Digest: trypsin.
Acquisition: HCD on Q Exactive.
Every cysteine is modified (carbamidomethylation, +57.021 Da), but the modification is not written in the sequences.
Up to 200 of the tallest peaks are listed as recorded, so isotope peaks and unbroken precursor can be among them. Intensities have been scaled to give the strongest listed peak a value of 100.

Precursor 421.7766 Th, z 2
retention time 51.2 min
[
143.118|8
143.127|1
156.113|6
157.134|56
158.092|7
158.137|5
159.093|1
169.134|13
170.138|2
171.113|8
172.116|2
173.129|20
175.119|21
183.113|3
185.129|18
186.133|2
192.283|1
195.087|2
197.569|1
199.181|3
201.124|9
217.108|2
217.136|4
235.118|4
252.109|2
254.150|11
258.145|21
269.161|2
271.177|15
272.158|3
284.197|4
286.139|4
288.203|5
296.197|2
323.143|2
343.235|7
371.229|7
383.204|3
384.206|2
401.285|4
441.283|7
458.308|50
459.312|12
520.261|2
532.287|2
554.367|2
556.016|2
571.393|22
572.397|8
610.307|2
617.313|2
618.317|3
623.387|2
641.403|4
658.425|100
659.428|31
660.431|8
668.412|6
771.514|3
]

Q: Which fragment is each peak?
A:
- 143.118: int LG-CO
- 157.134: a2
- 158.092: y1-NH3
- 158.137: a2 isotope
- 171.113: int LG
- 172.116: int LG isotope
- 173.129: int LS-CO
- 175.119: y1
- 183.113: int LS-H2O
- 185.129: b2
- 186.133: b2 isotope
- 201.124: int LS
- 254.150: b3-H2O
- 258.145: int SLG
- 271.177: y2-NH3
- 272.158: b3
- 284.197: int LGL
- 288.203: y2
- 371.229: int LSLG
- 401.285: y3
- 441.283: y4-NH3
- 458.308: y4
- 459.312: y4 isotope
- 554.367: y5-NH3
- 571.393: y5
- 572.397: y5 isotope
- 641.403: y6-NH3
- 658.425: y6
- 659.428: y6 isotope
- 660.431: y6 2nd isotope
- 771.514: y7

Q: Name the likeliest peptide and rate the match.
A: ALSLGLLR, 0.99

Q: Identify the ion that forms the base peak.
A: m/z 658.425 is labelled y6, which refers to the last 6 residues (SLGLLR), charge 1+.